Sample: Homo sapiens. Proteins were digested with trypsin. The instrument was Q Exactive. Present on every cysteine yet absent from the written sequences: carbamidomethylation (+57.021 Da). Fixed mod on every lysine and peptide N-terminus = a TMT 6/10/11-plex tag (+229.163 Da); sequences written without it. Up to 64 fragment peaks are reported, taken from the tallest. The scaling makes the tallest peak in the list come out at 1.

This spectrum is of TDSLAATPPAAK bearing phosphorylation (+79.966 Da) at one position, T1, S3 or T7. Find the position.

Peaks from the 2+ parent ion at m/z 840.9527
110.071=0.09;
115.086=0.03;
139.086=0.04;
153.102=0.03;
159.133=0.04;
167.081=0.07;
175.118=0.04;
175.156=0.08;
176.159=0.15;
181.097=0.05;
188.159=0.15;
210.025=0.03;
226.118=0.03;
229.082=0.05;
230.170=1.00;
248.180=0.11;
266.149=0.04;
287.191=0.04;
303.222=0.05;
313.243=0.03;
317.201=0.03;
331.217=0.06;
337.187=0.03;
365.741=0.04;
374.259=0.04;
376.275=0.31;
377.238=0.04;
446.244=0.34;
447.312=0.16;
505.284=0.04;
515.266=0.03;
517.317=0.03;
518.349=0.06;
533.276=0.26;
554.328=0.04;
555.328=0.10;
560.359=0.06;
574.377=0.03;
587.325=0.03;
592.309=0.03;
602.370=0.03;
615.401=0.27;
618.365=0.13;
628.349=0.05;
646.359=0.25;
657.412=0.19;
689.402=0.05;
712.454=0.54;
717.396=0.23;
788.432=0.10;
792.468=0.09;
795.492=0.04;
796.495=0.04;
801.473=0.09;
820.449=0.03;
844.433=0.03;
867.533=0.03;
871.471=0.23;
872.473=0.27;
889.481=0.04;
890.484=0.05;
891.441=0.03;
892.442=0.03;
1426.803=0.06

T7, not S3, is consistent with b3 at 533.276, b4 at 646.359 and b5 at 717.396. When tested against b2 at 446.244, b3 at 533.276 and b4 at 646.359, the placement at T7 holds and the placement at T1 does not. Site = T7; peptide = TDSLAAT[Phospho]PPAAK.

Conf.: very strong
Matched peaks: 230.17 intact tag | 266.15 internal PPA | 303.22 a1 | 331.22 b1 | 337.19 internal PPAA | 376.28 y1 | 446.24 b2 | 447.31 y2 | 505.28 a3 | 515.27 b3-H2O | 518.35 y3 | 533.28 b3 | 615.40 y4 | 618.37 a4 | 628.35 b4-H2O | 646.36 b4 | 689.40 a5 | 712.45 y5 | 717.40 b5 | 788.43 b6 | 795.49 y6-H3PO4 | 871.47 b7-H3PO4